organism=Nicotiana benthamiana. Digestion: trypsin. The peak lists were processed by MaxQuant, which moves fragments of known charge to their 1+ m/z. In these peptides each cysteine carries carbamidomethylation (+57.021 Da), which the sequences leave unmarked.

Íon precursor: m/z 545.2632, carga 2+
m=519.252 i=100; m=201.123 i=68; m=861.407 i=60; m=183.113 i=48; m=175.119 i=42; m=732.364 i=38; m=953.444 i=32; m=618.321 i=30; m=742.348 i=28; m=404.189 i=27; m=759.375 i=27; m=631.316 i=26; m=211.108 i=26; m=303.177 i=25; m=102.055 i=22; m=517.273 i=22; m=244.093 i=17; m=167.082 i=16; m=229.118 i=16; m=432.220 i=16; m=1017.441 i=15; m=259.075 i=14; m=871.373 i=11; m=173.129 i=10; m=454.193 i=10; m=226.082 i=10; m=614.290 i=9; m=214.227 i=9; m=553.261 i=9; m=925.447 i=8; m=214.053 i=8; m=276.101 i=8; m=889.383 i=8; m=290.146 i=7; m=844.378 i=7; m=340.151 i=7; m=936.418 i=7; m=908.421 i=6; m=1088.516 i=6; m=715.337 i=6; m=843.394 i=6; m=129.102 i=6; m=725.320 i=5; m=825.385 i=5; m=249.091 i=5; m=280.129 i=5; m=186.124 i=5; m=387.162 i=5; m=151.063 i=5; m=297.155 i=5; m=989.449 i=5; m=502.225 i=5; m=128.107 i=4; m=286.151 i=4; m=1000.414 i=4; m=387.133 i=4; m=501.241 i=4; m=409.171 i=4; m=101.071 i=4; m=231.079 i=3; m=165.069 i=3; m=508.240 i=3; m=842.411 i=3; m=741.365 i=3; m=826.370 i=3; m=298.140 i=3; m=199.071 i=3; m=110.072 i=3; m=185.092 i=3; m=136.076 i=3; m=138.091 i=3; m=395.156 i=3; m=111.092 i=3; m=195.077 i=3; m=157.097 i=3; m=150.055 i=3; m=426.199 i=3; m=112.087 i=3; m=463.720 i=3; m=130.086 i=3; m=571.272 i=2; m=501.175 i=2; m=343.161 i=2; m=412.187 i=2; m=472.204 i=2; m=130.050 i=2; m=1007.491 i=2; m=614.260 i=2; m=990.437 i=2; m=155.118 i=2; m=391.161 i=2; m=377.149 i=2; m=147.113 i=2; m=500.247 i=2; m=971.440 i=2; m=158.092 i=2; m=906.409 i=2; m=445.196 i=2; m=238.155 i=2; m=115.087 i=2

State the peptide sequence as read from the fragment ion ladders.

Neutral mass 1088.512 Da (precursor m/z 545.2632, 2+).

y series, read from the C-terminus, starting from water plus a proton (19.018):
y1 175.119: +156.101 = R
y2 303.177: +128.058 = Q
y3 432.220: +129.043 = E
y4 519.252: +87.032 = S
y5 618.321: +99.069 = V
y6 732.364: +114.043 = N
y7 861.407: +129.043 = E
Going from the last y ion to the whole peptide (MH+): 228.11 = possibly D + L/I, or E + V, or M + P (order not shown)

For the b series, read from the N-terminus and start from a proton (1.007):
b2 229.118: +228.111 = possibly D + L/I, or E + V, or M + P (order not shown)
b4 472.204: +243.086 = possibly D + Q, or E + N, or G + W (order not shown)
b5 571.272: +99.068 = V

Combined: <228.111>ENVSEQR. These steps give only the mass of each gap.

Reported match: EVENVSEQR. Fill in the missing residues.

Gap 228.111 -> EV (228.111)
Whole peptide: calculated 1088.510 Da, measured 1088.512.

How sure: very strong
Fragment ions: 519.252 = y4, 201.123 = a2, 861.407 = y7, 175.119 = y1, 732.364 = y6, 618.321 = y5, 211.108 = b2-H2O, 303.177 = y2, 102.055 = a1, 244.093 = EN internal, 229.118 = b2, 432.220 = y3, 454.193 = b4-H2O, 226.082 = EN-H2O internal, 553.261 = b5-H2O, 844.378 = y7-NH3, 340.151 = b3-H2O, 715.337 = y6-NH3, 843.394 = y7-H2O, 502.225 = y4-NH3, 286.151 = y2-NH3, 501.241 = y4-H2O, 101.071 = immonium Q, 112.087 = immonium R-NH3, 571.272 = b5, 343.161 = VEN internal, 472.204 = b4, 158.092 = y1-NH3